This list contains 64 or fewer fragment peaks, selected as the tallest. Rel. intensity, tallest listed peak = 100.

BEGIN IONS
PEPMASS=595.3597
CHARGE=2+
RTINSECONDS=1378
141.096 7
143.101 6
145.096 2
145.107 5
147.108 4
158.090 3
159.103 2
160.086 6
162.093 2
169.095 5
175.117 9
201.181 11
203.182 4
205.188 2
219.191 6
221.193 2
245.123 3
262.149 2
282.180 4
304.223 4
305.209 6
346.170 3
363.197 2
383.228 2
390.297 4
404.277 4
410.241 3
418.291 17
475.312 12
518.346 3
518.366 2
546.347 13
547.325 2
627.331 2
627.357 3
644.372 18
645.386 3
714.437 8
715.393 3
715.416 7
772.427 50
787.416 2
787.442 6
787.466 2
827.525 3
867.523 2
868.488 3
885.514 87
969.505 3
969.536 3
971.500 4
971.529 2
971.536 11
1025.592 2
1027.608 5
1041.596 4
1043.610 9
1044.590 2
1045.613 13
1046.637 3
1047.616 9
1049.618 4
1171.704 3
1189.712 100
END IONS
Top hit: [iTRAQ8plex]-LGAPALTSR (confident, 99%)
Molecular formula: C45[13C]7H92N15[15N]O15
Precursor error: -7.1 ppm
Protein: Serine hydroxymethyltransferase, mitochondrial (Shmt2, Q9CZN7)
Location: 426-434
Taxon: Mus musculus
Labelled peaks: 1189.712 precursor, 772.427 y8, 644.372 y6, 418.291 b1, 546.347 b3, 475.312 b2, 175.117 y1, 714.437 b5, 715.416 y7, 305.209 whole tag, 282.180 internal-PAL, 390.297 a1, 827.525 b6, 346.170 y3-NH3, 627.357 y6-NH3, 245.123 y2-NH3, 158.090 y1-NH3, 363.197 y3, 547.325 y5, 383.228 internal-PALT, 518.366 a3, 262.149 y2

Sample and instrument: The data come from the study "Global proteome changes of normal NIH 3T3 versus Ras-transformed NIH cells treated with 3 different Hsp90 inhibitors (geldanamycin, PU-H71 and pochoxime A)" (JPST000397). Sample species: Mus musculus. Experimental condition: material: cultured fibroblast cells; time: 24 h treatment; medium: DMEM with 10% fetal bovine serum; mixed in run: normal NIH-3T3 and Ras-transformed NIH-3T3 cells treated with vehicle (DMSO), geldanamycin, PU-H71 or pochoxime A. Cleavage enzyme: trypsin. Acquired on TripleTOF 5600.